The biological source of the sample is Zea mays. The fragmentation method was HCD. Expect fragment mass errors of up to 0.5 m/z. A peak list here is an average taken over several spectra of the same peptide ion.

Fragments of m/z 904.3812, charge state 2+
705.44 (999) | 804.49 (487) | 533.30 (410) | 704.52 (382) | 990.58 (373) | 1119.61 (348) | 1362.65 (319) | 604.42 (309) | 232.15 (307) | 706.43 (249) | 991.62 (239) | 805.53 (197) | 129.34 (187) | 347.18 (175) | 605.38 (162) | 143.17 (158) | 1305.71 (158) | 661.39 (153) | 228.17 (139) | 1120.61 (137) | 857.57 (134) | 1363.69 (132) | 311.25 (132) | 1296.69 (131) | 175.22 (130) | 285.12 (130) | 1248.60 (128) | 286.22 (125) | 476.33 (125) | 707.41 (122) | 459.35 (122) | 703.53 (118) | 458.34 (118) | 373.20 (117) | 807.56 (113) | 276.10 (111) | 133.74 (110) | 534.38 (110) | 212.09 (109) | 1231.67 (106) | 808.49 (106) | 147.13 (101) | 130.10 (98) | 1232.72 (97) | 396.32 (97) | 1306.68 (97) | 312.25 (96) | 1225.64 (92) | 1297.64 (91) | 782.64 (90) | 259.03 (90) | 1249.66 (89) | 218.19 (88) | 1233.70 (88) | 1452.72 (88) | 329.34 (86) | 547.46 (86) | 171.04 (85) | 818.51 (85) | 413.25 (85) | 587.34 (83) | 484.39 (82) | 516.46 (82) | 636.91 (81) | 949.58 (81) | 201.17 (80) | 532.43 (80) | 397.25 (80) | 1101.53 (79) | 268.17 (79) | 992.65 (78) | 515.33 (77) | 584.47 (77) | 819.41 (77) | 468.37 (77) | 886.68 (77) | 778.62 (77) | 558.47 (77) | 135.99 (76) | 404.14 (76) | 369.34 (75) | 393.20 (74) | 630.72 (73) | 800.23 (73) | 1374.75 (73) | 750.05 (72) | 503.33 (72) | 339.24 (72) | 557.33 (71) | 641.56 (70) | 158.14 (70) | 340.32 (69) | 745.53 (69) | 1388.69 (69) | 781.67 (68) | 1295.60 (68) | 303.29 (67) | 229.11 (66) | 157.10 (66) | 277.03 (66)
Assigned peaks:
* 175.22 = y1+
* 232.15 = y2+
* 347.18 = y3+
* 476.33 = y4+
* 533.30 = y5+
* 604.42 = y6+
* 705.44 = y7+
* 804.49 = y8+
* 990.58 = y9+
* 1119.61 = y10+
* 1248.60 = y11+
* 1305.71 = y12+
* 1362.65 = y13+
* 286.22 = b3+
* 503.33 = b5+
* 818.51 = b8+
* 158.14 = y1-NH3+
* 458.34 = y4-H2O+
* 459.35 = y4-NH3+
* 515.33 = y5-H2O+
* 587.34 = y6-NH3+
* 1101.53 = y10-H2O+
* 268.17 = b3-H2O+
* 800.23 = b8-H2O+
* 143.17 = a2+
* 532.43 = a6+
* 661.39 = a7+
* 534.38 = y5+ iso1
* 605.38 = y6+ iso1
* 706.43 = y7+ iso1
* 805.53 = y8+ iso1
* 991.62 = y9+ iso1
* 1120.61 = y10+ iso1
* 1249.66 = y11+ iso1
* 1306.68 = y12+ iso1
* 1363.69 = y13+ iso1
Top candidate: GLDC(cam)GGEEWVTAGEDGR
Reliability: 99%
Calculated monoisotopic mass: 1806.7479 Da; Intensity explained: 54%; Backbone bonds with an ion: 14 of 16